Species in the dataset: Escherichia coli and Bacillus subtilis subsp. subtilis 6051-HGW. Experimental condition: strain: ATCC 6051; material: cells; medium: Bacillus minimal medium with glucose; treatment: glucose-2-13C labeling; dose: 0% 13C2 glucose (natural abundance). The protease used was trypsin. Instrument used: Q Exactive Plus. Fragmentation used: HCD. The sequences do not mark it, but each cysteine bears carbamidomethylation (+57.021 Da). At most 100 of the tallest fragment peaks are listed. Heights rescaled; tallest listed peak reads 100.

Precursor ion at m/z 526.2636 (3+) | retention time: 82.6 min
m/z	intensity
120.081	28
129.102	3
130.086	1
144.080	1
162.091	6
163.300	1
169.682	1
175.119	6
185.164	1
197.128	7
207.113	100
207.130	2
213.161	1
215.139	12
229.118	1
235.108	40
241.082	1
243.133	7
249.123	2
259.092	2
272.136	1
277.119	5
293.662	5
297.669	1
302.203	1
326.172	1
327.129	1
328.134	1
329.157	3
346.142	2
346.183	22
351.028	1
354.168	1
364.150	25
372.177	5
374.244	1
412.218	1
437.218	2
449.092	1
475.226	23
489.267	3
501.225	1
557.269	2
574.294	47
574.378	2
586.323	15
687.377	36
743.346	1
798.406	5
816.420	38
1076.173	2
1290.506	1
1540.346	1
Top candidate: LEELEEFTPDNIK (confidence 99%)
Modified residues: none
Chemical formula: C70H109N15O26
Theoretical neutral mass: 1575.7668 Da
Precursor mass error: +1.4 ppm
Share of listed intensity explained: 33%
Backbone bonds with an ion: 7 of 12
Protein match: Glutamate--tRNA ligase (gltX, P22250)
Location: 418-430
Protein's organism: Bacillus subtilis
Peaks accounted for: 374.244 (y3+) | 489.267 (y4+) | 586.323 (y5+) | 293.662 (y5++) | 687.377 (y6+) | 243.133 (b2+) | 372.177 (b3+) | 743.346 (b6+) | 129.102 (y1-H2O+) | 130.086 (y1-NH3+) | 816.420 (y7-H2O+) | 354.168 (b3-H2O+) | 215.139 (a2+) | 327.129 (internal PDN) | 120.081 (immonium F)